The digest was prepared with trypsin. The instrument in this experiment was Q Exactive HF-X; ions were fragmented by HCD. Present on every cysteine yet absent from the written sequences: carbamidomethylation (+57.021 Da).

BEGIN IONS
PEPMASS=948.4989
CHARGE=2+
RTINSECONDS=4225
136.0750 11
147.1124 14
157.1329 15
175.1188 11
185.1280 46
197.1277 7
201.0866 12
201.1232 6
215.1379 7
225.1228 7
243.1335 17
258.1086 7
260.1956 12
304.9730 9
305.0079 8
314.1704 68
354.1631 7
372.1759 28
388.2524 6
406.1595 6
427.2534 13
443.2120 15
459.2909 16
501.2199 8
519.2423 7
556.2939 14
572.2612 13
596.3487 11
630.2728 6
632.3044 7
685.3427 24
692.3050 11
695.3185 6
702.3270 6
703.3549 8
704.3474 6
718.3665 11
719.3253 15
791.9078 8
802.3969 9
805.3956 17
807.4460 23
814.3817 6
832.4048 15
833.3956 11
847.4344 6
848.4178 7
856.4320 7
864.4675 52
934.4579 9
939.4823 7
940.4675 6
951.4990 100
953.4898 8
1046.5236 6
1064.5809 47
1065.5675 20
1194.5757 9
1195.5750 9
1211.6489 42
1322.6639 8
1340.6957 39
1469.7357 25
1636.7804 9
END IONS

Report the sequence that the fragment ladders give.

The neutral mass is 1894.983 Da for the 2+ precursor at m/z 948.4989.

From a start of water plus a proton (19.018), the y ions read from the C-terminal end:
y1 147.1124: +128.0946 = K
y2 260.1956: +113.0832 = L/I
y3 388.2524: +128.0568 = Q
y4 459.2909: +71.0385 = A
y5 596.3487: +137.0578 = H
y7 807.4460: +211.0973 = a gap consistent with N + P
y8 864.4675: +57.0215 = G
y9 951.4990: +87.0315 = S
y10 1064.5809: +113.0819 = L/I
y11 1211.6489: +147.0680 = F
y12 1340.6957: +129.0468 = E
y13 1469.7357: +129.0400 = E
What is left from the last y ion to MH+: 426.25 = an unread stretch

b ladder, read from the N-terminal end, beginning with a proton (1.007):
b2 185.1280: +184.1207 = a gap consistent with A + L/I
b3 314.1704: +129.0424 = E
b4 427.2534: +113.0830 = L/I
b5 556.2939: +129.0405 = E
b6 685.3427: +129.0488 = E
b7 832.4048: +147.0621 = F
b? 1636.7804: +804.3756 = an unread stretch
Step from the last b ion to MH+ less water: 241.20 = an unread stretch

That gives [184.1207]ELEEFLSG[211.0973]HAQLK; these steps do not settle the rest. L is written for L/I.

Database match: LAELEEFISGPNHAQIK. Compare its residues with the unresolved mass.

The gap of 184.1207 is LA, calculated 184.121.
The gap of 211.0973 is PN, calculated 211.096.
Its calculated mass is 1894.979 Da, and the precursor gives 1894.983.

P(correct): 0.99
What each peak is: y1+ = 147.1124; a2+ = 157.1329; b2+ = 185.1280; internal-AE = 201.0866; internal-IS = 201.1232; internal-EL-CO = 215.1379; internal-EL-H2O = 225.1228; internal-EL = 243.1335; y2+ = 260.1956; b3+ = 314.1704; internal-ELE-H2O = 354.1631; internal-ELE = 372.1759; y3+ = 388.2524; internal-EEF = 406.1595; b4+ = 427.2534; internal-AELE = 443.2120; y4+ = 459.2909; internal-ELEE = 501.2199; internal-LEEF = 519.2423; b5+ = 556.2939; y5+ = 596.3487; b6+ = 685.3427; y14++ = 791.9078; y7+ = 807.4460; b7+ = 832.4048; y8-NH3+ = 847.4344; y15++ = 856.4320; y8+ = 864.4675; precursor-H2O++ = 939.4823; y9+ = 951.4990; y10+ = 1064.5809; y11+ = 1211.6489; y12+ = 1340.6957; y13+ = 1469.7357; b15+ = 1636.7804